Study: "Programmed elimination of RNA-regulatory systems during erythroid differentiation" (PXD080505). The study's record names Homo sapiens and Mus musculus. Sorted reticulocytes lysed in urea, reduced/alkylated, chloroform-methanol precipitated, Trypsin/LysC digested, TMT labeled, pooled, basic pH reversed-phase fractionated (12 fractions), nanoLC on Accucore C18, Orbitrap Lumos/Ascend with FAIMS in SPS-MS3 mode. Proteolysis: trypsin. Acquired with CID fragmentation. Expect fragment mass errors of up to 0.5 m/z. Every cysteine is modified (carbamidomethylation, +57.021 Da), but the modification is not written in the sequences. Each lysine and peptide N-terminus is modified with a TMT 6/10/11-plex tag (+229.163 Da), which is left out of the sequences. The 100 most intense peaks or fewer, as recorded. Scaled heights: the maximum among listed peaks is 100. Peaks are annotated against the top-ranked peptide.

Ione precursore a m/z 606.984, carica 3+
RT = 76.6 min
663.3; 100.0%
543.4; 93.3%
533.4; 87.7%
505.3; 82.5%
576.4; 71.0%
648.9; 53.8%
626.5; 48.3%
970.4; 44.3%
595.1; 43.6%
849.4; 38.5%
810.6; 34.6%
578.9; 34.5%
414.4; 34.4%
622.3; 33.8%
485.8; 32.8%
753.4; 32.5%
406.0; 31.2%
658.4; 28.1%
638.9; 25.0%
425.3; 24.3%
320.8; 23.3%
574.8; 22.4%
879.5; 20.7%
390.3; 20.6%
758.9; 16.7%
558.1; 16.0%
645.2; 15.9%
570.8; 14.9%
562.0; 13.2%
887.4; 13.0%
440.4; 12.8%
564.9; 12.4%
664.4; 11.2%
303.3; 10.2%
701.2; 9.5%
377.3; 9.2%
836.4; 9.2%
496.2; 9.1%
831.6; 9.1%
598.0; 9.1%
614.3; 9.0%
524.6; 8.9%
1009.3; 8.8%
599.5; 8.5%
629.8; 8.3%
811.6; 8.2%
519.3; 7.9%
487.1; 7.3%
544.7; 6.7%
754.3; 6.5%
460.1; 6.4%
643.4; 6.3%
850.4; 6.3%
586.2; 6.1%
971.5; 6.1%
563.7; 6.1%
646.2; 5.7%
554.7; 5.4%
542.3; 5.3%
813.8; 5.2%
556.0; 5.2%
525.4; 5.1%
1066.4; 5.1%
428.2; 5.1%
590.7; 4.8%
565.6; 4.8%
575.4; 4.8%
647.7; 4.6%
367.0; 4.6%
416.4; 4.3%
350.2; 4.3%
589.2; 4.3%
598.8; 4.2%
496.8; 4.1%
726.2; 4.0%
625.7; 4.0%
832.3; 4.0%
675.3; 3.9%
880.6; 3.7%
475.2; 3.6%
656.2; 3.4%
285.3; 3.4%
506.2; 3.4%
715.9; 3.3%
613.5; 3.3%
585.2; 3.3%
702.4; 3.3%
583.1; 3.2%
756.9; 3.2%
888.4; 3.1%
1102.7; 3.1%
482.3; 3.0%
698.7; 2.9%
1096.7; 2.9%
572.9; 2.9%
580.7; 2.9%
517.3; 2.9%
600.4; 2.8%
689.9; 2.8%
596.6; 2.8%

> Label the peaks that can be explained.
303.3 -> y2 +QR | 390.3 -> y3 +S | 505.3 -> y4 +D | 576.4 -> y5 +A | 663.3 -> y6 +S | 849.4 -> y7 +W | 425.3 -> y7 2+ | 1009.3 -> y8 +C | 1066.4 -> y9 +G | 638.9 -> y11 2+ +PL | 543.4 -> b3 +SLL | 753.4 -> b5 +PL | 377.3 -> b5 2+ | 810.6 -> b6 +G | 970.4 -> b7 +C | 485.8 -> b7 2+ | 578.9 -> b8 2+ +W | 622.3 -> b9 2+ +S | 758.9 -> b12 2+ +ADS | 629.8 -> y11-H2O 2+ | 648.9 -> b10-H2O 2+ | 506.2 -> y4 13C | 664.4 -> y6 13C | 754.3 -> b5 13C | 811.6 -> b6 13C | 850.4 -> y7 13C | 971.5 -> b7 13C

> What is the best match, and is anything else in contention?
SLLPLGCWSADSQR, 0.99

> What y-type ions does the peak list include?
y2, y3, y4, y5, y6, y7, y8, y9 and y11.